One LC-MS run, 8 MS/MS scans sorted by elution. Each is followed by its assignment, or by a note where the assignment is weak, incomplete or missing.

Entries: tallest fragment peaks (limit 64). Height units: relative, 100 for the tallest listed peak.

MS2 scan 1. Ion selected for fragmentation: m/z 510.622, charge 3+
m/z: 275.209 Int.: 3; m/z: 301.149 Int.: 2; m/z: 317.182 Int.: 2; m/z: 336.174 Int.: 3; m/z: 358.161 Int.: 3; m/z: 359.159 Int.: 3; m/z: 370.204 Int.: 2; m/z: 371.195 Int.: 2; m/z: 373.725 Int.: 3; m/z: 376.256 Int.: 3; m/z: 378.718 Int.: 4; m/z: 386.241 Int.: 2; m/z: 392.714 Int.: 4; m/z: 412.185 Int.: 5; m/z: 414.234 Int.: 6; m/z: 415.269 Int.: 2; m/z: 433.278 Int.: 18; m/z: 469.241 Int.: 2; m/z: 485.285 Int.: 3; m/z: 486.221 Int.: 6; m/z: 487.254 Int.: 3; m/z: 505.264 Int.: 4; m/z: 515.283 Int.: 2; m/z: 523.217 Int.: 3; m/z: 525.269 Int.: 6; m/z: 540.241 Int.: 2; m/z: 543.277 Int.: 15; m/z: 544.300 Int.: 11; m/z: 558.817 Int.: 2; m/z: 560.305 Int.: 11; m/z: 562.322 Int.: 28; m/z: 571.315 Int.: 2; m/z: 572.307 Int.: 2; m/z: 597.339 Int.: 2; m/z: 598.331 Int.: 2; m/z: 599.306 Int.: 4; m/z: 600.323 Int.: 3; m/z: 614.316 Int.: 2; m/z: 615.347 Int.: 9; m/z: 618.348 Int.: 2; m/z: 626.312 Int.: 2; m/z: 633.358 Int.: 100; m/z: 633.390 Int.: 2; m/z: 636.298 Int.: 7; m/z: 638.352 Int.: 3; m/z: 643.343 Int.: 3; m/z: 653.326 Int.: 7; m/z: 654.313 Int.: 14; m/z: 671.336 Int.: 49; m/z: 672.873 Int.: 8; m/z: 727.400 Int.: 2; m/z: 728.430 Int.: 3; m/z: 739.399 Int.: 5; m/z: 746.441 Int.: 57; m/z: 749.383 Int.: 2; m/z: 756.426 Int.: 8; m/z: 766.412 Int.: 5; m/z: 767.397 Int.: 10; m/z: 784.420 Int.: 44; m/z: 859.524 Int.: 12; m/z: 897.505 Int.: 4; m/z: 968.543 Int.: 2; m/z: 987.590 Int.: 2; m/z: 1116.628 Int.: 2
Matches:
#1 GKDLEQIIAEGTKK (confidence 50%)
#2 GKDIEQIIAEGTKK (confidence 50%)
I/L variants: identical fragment masses.
Fragment assignments for the leading candidate:
y2	275.209
b3	301.149
y6++	317.182
b6++	336.174
internal DLE	358.161
internal AEGT	359.159
internal LEQ	371.195
y7++	373.725
y3	376.256
a4	386.241
b7++	392.714
b4	414.234
y4-H2O	415.269
y4	433.278
y9-H2O++	485.285
internal DLEQ	486.221
a5	515.283
b5-H2O	525.269
b5	543.277
y10++	558.817
y5	562.322
y6	633.358
a6	643.343
b6-H2O	653.326
b6-NH3	654.313
b6	671.336
y12++	672.873
y7-H2O	728.430
y7	746.441
a7	756.426
b7-H2O	766.412
b7-NH3	767.397
b7	784.420
y8	859.524
b8	897.505
b9	968.543
y9	987.590
y10	1116.628

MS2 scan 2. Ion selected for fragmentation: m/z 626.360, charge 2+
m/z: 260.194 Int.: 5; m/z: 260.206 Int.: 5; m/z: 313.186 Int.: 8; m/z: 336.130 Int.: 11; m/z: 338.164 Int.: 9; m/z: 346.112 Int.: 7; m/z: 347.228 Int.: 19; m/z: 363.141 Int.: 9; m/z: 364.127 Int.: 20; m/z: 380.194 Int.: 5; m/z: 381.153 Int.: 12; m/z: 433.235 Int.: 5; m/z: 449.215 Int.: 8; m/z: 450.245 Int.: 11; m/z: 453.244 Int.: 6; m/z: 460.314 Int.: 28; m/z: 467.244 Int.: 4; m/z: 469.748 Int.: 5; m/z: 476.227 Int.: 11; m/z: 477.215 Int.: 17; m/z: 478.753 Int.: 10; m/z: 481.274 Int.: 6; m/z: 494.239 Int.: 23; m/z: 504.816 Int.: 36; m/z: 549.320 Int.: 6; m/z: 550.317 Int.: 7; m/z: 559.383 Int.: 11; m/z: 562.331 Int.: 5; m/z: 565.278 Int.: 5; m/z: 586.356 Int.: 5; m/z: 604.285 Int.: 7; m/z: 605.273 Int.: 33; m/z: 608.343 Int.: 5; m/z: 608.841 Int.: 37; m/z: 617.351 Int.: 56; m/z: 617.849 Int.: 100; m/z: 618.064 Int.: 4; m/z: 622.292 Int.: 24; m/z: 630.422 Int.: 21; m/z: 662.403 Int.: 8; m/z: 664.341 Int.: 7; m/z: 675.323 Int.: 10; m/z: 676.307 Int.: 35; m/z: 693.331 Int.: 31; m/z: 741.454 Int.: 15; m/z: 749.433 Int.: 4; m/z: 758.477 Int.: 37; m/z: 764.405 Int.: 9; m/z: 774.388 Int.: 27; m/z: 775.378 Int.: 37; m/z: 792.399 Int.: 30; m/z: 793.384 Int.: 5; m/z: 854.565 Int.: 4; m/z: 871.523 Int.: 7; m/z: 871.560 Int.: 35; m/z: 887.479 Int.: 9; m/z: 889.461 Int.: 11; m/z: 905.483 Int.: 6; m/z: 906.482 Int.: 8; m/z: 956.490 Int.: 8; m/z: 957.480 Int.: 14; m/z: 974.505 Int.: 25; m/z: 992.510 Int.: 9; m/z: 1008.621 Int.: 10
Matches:
#1 QDHLQAVLSLK (confidence 99%)
Calculated mass: 1250.6983 Da | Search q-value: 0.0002
Fragment assignments:
y2	260.194
internal LQA	313.186
b6-H2O++	338.164
y3	347.228
b3-H2O	363.141
b3-NH3	364.127
b3	381.153
internal HLQA	450.245
b8++	453.244
y4	460.314
b4-H2O	476.227
b4-NH3	477.215
b4	494.239
y9++	504.816
y5	559.383
y10++	562.331
b5-H2O	604.285
b5-NH3	605.273
parent-H2O++	617.351
parent-NH3++	617.849
b5	622.292
y6	630.422
b6-H2O	675.323
b6-NH3	676.307
b6	693.331
y7-NH3	741.454
y7	758.477
a7	764.405
b7-H2O	774.388
b7-NH3	775.378
b7	792.399
y8	871.560
b8-H2O	887.479
b8	905.483
b9-H2O	974.505
b9	992.510
y9	1008.621

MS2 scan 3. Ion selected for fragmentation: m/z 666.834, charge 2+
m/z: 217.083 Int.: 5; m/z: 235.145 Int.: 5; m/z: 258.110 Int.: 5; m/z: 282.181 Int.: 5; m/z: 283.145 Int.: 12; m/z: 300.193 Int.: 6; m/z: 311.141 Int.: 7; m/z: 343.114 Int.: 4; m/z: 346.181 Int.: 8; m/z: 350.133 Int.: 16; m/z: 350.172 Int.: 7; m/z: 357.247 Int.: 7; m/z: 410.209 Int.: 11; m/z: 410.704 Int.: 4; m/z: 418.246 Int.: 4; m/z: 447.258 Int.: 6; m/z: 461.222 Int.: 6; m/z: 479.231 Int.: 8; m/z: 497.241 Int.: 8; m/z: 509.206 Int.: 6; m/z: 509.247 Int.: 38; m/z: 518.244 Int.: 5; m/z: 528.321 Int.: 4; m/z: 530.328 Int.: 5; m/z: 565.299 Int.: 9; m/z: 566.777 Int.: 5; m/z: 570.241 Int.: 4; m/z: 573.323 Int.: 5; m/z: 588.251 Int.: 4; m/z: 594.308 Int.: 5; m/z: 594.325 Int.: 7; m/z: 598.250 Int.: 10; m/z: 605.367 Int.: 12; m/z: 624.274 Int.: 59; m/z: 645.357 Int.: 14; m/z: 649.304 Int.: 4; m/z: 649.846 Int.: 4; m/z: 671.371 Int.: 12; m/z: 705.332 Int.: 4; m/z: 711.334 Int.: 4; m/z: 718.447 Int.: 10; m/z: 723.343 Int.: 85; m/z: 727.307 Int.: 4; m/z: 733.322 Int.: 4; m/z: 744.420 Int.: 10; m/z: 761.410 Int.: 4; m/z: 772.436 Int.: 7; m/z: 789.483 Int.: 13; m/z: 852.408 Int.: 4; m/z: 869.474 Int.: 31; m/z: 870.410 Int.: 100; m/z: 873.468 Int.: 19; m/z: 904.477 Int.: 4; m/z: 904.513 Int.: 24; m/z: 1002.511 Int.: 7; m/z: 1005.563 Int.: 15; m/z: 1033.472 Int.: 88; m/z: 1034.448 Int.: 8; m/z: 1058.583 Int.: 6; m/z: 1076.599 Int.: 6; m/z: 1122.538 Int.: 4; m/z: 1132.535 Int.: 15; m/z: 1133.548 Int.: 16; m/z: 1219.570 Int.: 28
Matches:
#1 ISVYFVDYGNR (confidence 99%)
Calculated mass: 1331.6510 Da | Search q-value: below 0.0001
Fragment assignments:
b3-H2O	282.181
internal YF-CO	283.145
b3	300.193
internal YF	311.141
y3	346.181
internal SVY	350.172
internal VYF	410.209
internal SVYF	497.241
y4	509.247
y9++	566.777
y5	624.274
y6-H2O	705.332
y6	723.343
y7-H2O	852.408
y7	870.410
y8	1033.472
y9	1132.535
y9 isotope	1133.548
y10	1219.570

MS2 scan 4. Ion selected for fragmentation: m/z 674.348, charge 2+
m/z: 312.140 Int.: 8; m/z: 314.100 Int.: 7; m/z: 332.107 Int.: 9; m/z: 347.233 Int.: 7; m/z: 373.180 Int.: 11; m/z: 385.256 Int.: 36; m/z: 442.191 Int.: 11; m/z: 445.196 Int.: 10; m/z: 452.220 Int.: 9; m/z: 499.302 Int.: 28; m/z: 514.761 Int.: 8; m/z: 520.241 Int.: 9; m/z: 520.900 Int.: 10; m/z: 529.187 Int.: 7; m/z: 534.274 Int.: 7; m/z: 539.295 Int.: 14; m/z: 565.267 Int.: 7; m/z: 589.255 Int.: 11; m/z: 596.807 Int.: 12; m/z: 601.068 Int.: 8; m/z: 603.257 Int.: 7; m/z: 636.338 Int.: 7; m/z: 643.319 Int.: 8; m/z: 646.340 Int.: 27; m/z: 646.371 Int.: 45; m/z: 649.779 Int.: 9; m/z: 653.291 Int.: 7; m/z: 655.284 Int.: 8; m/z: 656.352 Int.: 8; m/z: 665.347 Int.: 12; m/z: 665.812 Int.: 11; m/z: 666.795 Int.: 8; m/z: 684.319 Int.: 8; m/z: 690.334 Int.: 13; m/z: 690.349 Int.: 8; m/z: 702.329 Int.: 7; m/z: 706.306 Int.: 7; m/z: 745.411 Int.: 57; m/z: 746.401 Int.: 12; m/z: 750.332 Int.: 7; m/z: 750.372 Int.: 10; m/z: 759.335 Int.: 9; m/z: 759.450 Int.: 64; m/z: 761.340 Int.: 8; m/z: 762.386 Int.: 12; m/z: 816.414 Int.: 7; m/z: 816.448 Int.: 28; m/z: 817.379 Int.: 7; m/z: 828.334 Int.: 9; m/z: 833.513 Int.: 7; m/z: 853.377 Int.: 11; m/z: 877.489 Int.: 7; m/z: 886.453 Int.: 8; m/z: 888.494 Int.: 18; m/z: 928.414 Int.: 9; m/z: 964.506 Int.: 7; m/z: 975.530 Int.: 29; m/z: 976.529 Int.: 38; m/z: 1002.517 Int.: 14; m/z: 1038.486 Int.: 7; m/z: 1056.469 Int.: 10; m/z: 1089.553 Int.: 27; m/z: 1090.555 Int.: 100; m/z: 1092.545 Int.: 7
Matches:
#1 TGVDSELFNPIR (confidence 99%)
Calculated mass: 1346.6830 Da | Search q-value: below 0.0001
Fragment assignments:
internal DSE-H2O	314.100
internal DSE	332.107
y3	385.256
b5-H2O	442.191
internal DSEL	445.196
y4	499.302
b6	589.255
y5	646.371
parent-H2O++	665.347
b7-H2O	684.319
b7	702.329
y6	759.450
y7	888.494
y8	975.530
y9	1090.555

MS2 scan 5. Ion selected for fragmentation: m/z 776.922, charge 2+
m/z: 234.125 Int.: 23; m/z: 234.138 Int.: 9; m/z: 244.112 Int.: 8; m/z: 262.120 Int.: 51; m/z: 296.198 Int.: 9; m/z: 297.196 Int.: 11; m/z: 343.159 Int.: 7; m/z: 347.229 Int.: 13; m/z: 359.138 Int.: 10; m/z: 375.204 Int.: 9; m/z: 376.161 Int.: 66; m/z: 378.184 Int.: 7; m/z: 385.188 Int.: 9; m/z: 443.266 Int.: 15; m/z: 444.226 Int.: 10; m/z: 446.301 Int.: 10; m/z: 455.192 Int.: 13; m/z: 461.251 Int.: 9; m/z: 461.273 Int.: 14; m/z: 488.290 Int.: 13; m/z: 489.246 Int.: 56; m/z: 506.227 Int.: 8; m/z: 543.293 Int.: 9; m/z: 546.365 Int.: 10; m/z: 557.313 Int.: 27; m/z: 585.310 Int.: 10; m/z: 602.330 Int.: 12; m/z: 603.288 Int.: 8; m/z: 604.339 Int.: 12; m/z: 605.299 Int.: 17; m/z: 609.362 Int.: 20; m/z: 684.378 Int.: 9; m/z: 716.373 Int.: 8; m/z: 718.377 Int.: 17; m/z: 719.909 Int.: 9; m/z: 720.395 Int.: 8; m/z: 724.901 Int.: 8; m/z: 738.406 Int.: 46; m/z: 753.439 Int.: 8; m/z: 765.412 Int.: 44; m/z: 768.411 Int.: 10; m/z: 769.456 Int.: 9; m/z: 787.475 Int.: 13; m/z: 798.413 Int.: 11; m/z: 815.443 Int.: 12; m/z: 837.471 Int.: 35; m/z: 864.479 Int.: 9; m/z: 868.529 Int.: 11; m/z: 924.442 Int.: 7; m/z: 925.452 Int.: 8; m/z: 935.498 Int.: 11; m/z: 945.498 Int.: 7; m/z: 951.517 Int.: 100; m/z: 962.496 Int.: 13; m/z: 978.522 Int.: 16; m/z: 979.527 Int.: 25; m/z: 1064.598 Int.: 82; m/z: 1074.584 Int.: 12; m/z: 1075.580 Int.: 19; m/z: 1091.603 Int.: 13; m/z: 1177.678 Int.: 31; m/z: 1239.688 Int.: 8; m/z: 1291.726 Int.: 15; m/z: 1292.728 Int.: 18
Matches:
#1 NFNLINVEYVLSK (confidence 99%)
Calculated mass: 1551.8297 Da | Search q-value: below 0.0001
Fragment assignments:
a2	234.125
b2	262.120
internal NVE	343.159
y3	347.229
b3-NH3	359.138
internal FNL	375.204
b3	376.161
y4	446.301
a4	461.251
internal FNLI	488.290
b4	489.246
internal NVEY	506.227
b5-NH3	585.310
b5	602.330
y5	609.362
b6	716.373
y12++	719.909
y6-H2O	720.395
y6	738.406
parent-NH3++	768.411
b7-NH3	798.413
b7	815.443
y7	837.471
y8	951.517
y9	1064.598
y10	1177.678
y11	1291.726
y11 isotope	1292.728

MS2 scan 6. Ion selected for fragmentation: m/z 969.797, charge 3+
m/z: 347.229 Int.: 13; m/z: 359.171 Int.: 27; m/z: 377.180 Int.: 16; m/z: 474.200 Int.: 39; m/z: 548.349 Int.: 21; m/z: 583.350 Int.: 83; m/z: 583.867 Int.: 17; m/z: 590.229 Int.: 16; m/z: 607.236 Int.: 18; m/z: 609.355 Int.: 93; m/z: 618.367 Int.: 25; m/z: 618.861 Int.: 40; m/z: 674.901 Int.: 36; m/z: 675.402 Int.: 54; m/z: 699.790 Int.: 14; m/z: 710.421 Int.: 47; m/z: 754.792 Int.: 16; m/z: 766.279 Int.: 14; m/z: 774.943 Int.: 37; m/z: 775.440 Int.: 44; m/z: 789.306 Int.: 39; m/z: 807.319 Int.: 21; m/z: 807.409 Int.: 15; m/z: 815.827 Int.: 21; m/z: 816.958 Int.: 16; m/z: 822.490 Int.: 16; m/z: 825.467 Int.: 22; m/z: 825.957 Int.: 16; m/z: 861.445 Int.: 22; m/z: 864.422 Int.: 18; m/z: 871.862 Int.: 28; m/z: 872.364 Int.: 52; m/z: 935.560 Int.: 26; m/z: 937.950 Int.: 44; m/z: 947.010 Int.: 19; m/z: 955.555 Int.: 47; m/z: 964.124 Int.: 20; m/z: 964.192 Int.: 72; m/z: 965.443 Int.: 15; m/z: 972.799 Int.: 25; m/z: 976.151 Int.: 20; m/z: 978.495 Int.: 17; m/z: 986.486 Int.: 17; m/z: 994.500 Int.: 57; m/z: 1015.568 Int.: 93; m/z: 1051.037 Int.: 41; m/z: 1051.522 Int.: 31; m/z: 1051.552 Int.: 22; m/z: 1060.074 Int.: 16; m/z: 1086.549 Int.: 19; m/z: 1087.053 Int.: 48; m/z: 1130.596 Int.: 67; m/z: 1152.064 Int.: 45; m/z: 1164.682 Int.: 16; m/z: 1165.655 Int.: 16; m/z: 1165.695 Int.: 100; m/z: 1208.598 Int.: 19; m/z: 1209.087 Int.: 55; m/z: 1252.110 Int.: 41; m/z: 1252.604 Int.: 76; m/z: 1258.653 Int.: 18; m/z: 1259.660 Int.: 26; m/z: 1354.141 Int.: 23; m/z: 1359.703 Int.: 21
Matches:
#1 EAGFSDEAILFDMYLSKEPAEIFER (confidence 90%)
Calculated mass: 2906.3684 Da | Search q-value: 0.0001
Fragment assignments:
b5-H2O	474.200
b6	607.236
b8-H2O	789.306
b8	807.319
y7	861.445
y14++	864.422
y15++	937.950
parent-NH3+++	964.124
y16++	994.500
y17++	1051.037
y18++	1086.549
y18++ isotope	1087.053
y20++	1208.598
y21++	1252.110
y21++ isotope	1252.604
y23++	1354.141
Likely co-fragmented peptide: RPLIDQVIQTALAETQDPEEISITVK, 3+, precursor 969.86. Ions: y3 347.229, y9 1015.568, y10 1130.596, y11 1258.653, y12 1359.703

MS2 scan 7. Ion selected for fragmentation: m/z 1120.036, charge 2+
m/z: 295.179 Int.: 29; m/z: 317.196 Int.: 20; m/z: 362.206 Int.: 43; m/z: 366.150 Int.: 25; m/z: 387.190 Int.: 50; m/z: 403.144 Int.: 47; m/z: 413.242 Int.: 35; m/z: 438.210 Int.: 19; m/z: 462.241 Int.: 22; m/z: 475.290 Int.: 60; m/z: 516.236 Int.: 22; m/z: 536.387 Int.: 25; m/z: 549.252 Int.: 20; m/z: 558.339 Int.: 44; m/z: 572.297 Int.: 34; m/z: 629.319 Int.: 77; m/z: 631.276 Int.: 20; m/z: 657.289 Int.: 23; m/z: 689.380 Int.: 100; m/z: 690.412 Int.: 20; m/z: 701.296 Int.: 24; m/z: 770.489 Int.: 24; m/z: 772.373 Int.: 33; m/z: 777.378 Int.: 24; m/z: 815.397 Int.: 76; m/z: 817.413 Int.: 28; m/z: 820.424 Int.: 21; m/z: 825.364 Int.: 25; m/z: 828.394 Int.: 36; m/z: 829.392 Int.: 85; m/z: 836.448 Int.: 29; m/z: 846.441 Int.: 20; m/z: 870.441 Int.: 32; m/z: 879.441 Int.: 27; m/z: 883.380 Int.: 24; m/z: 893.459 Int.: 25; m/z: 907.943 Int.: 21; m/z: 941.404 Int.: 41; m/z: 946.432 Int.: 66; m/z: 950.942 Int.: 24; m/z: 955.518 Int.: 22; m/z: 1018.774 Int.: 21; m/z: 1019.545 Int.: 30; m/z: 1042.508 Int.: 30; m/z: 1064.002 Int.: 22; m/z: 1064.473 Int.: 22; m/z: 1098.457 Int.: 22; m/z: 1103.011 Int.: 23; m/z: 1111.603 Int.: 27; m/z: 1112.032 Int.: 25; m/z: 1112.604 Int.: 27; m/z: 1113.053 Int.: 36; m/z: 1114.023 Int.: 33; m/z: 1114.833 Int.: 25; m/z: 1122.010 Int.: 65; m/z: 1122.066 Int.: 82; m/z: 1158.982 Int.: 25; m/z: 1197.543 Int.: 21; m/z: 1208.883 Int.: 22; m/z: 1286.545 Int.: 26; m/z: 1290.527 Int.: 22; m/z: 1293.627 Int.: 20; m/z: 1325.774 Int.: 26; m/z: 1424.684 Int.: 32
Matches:
#1 LLDASEWMDDQVFDVLTNK (confidence 90%)
Calculated mass: 2238.0515 Da | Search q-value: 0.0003
Fragment assignments:
y3	362.206
internal LDAS	387.190
b4	413.242
y4	475.290
b6	629.319
y6	689.380
b7	815.397
y7	836.448
b8	946.432
b11-H2O	1286.545
y11	1293.627
y12	1424.684

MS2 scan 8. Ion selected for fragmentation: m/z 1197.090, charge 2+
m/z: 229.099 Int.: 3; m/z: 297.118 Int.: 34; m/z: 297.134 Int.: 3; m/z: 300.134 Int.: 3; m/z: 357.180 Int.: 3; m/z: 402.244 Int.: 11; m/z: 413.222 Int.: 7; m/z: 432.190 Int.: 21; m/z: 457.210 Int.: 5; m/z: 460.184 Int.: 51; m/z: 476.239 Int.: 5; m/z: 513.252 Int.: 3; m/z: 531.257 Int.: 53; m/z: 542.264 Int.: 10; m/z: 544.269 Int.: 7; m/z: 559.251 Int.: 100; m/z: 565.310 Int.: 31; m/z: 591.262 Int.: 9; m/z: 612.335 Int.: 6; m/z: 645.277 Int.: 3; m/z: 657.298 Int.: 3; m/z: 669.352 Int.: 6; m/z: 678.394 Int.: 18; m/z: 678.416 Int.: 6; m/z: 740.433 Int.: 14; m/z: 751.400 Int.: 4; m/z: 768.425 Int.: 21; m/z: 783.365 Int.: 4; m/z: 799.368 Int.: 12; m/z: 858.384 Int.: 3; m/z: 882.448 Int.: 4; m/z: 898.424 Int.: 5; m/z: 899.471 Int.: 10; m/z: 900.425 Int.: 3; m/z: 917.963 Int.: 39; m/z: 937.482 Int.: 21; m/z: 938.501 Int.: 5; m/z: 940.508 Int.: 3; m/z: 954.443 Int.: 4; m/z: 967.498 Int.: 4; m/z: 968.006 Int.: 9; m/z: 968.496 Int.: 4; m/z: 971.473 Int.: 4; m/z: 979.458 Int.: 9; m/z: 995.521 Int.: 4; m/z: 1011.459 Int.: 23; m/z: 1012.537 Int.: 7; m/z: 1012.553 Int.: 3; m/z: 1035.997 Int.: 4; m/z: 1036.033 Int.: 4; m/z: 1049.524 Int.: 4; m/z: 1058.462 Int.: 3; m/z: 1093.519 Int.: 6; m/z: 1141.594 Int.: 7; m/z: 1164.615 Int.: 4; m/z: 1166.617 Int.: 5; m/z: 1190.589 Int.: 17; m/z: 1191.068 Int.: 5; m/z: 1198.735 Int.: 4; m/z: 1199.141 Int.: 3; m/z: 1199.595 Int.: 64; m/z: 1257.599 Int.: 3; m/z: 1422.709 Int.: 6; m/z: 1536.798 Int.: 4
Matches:
#1 (pyro)-QGQYVPMAIEEQVC(cam)VIYAGVR (confidence 99%)
Calculated mass: 2392.1555 Da | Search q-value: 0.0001
Fragment assignments:
internal PM	229.099
b3	297.118
y4	402.244
internal PMAI	413.222
a4	432.190
b4	460.184
a5	531.257
internal PMAIE	542.264
b5	559.251
y5	565.310
y6	678.394
b8	858.384
y16++	917.963
y8	937.482
b9-NH3	954.443
y17++	967.498
b9	971.473
y10	1164.615
y12	1422.709

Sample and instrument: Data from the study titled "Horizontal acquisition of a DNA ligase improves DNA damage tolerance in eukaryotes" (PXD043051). Sample from Adineta vaga. Conditions of this sample: material: whole animal soluble protein extract. Peptides were generated by digestion with trypsin. Recorded on timsTOF Pro.